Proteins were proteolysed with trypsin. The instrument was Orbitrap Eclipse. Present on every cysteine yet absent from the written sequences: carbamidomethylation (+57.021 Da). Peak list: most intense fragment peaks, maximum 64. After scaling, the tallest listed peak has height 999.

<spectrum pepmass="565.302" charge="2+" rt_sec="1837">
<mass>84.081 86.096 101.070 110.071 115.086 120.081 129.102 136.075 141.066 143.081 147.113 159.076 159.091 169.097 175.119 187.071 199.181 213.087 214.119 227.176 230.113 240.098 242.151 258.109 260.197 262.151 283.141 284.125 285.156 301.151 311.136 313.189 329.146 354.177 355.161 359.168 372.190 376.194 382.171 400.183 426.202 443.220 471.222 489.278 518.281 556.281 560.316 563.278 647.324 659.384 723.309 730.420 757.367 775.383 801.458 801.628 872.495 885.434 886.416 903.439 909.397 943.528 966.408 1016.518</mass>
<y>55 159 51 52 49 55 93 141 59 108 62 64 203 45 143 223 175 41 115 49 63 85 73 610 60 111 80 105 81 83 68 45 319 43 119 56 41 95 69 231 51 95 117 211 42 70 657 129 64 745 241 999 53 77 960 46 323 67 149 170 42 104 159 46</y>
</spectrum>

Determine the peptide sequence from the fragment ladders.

Charge 2+ and m/z 565.302 put the neutral mass of the precursor at 1128.589 Da.

y-ion ladder, read starting at the C-terminus, from H2O plus a proton (19.018):
y1 175.119: +156.101 = R
y2 262.151: +87.032 = S
y3 376.194: +114.043 = N
y4 489.278: +113.084 = L/I
y5 560.316: +71.038 = A
y6 659.384: +99.068 = V
y7 730.420: +71.036 = A
y8 801.458: +71.038 = A
y9 872.495: +71.037 = A
y10 943.528: +71.033 = A
MH+ exceeds the last y ion by 186.07, corresponding to a gap that could be W, or A + D, or E + G

b series | from N-terminus | start H+ (1.007):
b? 187.071: +186.064 = a gap that could be W, or A + D, or E + G
b? 258.109: +71.038 = A
b? 329.146: +71.037 = A
b? 400.183: +71.037 = A
b? 471.222: +71.039 = A

Partial sequence: <186.064>AAAAVALNSR. Mass does not tell L from I, so L stands for either.

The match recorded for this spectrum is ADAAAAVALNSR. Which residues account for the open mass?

- AD: calculated 186.064, observed 186.064
Total: 1128.589 Da calculated, 1128.589 Da from the precursor.

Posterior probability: 0.99
Identified fragments:
m/z 86.096: imm(L/I)
m/z 115.086: int AA-CO
m/z 143.081: int AA
m/z 159.076: a2
m/z 175.119: y1
m/z 187.071: b2
m/z 214.119: int AAA
m/z 230.113: a3
m/z 240.098: b3-H2O
m/z 242.151: int AAV
m/z 258.109: b3
m/z 262.151: y2
m/z 285.156: int AAAA
m/z 301.151: a4
m/z 311.136: b4-H2O
m/z 313.189: int AAAV
m/z 329.146: b4
m/z 359.168: y3-NH3
m/z 372.190: a5
m/z 376.194: y3
m/z 382.171: b5-H2O
m/z 400.183: b5
m/z 471.222: b6
m/z 489.278: y4
m/z 560.316: y5
m/z 659.384: y6
m/z 730.420: y7
m/z 801.458: y8
m/z 872.495: y9
m/z 943.528: y10